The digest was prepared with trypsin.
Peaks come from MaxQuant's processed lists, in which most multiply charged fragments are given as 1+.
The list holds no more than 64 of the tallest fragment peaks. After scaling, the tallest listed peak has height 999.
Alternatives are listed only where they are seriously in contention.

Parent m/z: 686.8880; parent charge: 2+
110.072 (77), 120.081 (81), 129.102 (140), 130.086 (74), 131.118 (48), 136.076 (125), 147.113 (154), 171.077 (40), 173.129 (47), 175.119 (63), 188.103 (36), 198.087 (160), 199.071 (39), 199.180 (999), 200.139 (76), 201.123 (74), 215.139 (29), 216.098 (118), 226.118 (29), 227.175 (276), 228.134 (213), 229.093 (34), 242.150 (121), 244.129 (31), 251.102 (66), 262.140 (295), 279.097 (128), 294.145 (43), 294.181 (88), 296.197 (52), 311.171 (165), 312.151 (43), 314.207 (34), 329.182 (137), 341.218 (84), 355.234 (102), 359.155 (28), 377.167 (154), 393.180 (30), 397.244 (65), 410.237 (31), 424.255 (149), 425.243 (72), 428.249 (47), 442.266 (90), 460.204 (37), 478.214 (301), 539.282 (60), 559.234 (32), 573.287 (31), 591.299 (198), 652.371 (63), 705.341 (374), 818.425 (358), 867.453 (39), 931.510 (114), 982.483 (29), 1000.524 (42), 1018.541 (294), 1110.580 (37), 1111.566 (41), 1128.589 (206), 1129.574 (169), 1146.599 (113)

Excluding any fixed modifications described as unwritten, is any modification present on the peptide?
No, none to report.

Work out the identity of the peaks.
147.113 y1 +K
262.140 y2 +D
377.167 y3 +D
478.214 y4 +T
591.299 y5 +L
705.341 y6 +N
818.425 y7 +I
931.510 y8 +I
1018.541 y9 +S
1146.599 y10 +Q
227.175 b2 +II
355.234 b3 +Q
442.266 b4 +S
129.102 y1-H2O
130.086 y1-NH3
244.129 y2-H2O
359.155 y3-H2O
460.204 y4-H2O
573.287 y5-H2O
1000.524 y9-H2O
1128.589 y10-H2O
1129.574 y10-NH3
424.255 b4-H2O
425.243 b4-NH3
199.180 a2
173.129 int. SI-CO
188.103 int. QS-CO
198.087 int. QS-H2O
200.139 int. IN-CO
201.123 int. SI
215.139 int. LT
216.098 int. QS
228.134 int. IN
242.150 int. IQ
296.197 int. SII-H2O
311.171 int. IQS-H2O
314.207 int. SII
329.182 int. IQS
341.218 int. IIN
428.249 int. SIIN

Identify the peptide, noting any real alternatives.
IIQSIINLTDDK
Estimated probability: 99%

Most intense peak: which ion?
You are looking at a2 at m/z 199.180, which corresponds to the first 2 residues (II), charge 1+, minus CO.